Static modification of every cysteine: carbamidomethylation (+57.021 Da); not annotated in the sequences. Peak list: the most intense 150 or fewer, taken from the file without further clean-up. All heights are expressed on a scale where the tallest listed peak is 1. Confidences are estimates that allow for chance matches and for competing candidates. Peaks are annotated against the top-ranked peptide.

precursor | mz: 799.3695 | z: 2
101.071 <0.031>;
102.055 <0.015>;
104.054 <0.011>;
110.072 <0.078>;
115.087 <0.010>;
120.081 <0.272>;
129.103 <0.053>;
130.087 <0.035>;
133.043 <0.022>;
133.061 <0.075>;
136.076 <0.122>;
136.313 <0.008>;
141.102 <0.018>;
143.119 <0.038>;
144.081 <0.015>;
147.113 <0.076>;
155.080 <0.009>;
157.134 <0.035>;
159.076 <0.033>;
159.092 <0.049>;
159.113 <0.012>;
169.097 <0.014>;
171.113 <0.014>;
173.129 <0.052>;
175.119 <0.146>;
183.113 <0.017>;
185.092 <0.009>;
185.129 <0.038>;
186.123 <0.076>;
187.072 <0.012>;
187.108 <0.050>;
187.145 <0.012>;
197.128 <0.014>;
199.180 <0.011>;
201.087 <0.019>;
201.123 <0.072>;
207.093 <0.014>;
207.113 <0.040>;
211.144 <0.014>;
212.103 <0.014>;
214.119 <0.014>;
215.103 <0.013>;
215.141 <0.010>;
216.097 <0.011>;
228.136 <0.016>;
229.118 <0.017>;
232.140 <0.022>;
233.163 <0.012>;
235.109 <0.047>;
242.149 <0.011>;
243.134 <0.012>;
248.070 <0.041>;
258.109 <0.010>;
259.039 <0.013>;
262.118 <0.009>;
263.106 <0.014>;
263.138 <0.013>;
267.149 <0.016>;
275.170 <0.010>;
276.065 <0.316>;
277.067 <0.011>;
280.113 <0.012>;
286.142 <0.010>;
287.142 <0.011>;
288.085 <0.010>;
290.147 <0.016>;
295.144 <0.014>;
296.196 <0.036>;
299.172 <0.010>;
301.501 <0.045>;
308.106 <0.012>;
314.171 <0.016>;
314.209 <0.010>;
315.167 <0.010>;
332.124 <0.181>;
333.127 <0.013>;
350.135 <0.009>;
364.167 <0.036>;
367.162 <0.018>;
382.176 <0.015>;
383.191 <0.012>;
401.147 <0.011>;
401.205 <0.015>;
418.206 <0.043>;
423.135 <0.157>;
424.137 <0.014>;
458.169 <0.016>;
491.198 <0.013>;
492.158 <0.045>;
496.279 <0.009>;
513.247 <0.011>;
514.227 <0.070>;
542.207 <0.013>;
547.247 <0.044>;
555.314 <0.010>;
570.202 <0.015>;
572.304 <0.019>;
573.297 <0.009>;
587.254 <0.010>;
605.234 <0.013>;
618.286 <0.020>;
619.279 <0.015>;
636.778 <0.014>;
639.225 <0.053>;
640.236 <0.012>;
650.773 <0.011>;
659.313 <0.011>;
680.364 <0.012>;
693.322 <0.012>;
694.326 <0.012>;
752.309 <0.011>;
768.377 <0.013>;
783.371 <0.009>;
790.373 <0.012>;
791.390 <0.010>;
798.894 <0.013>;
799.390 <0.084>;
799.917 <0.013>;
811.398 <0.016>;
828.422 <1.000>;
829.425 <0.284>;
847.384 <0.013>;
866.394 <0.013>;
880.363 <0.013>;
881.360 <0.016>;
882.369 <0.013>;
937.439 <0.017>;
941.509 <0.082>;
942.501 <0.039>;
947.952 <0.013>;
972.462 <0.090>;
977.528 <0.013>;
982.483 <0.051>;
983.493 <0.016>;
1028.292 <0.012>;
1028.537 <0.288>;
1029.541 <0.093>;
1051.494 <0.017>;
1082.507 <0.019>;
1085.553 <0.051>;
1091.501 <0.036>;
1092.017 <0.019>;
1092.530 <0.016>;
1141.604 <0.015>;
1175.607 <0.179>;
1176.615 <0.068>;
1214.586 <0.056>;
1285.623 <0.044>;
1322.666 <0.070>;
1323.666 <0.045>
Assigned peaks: y1 +R (175.119); y2 +D (290.147); y3 +Q (418.206); y4 +E (547.247); y5 +A (618.286); y7 +PL (828.422); y8 +I (941.509); y9 +S (1028.537); y10 +F (1175.607); y11 +F (1322.666); b2 +DC (276.065); b3 +F (423.135); b4 +F (570.202); b9 (1051.494); y7-NH3 (811.398); b5-H2O (639.225); b6-H2O (752.309); a2 (248.070); a4 (542.207); parent-H2O 2+ (790.373); LA-CO internal (157.134); SI-CO internal (173.129); SI-H2O internal (183.113); LA internal (185.129); AE internal (201.087); SI internal (201.123); FS-CO internal (207.113); IP internal (211.144); FS internal (235.109); EQ internal (258.109); FF-CO internal (267.149); CF-CO internal (280.113); FF internal (295.144); CF internal (308.106); LAE internal (314.171); FFS-H2O internal (364.167); FFS internal (382.176); immonium Q (101.071); immonium E (102.055); immonium F (120.081); immonium C(cam) (133.043); b2 isotope (277.067); b3 isotope (424.137); y7 isotope (829.425); y9 isotope (1029.541); y10 isotope (1176.615); y11 isotope (1323.666)
Peptide: DCFFSIPLAEQDR 99%
Modifications: only the fixed ones | Calculated mass: 1596.7242 Da | Precursor mass error: +0.1 ppm | Intensity explained: 60% | Cleavages seen: 10 of 12 | Residues the ladder does not order: D1-C2, P7-L8

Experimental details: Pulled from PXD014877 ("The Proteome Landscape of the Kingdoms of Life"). Recorded for this sample: organism: Gallus gallus; fraction: high-pH fraction 7. Digest: trypsin. Data were collected with HCD fragmentation on Q Exactive.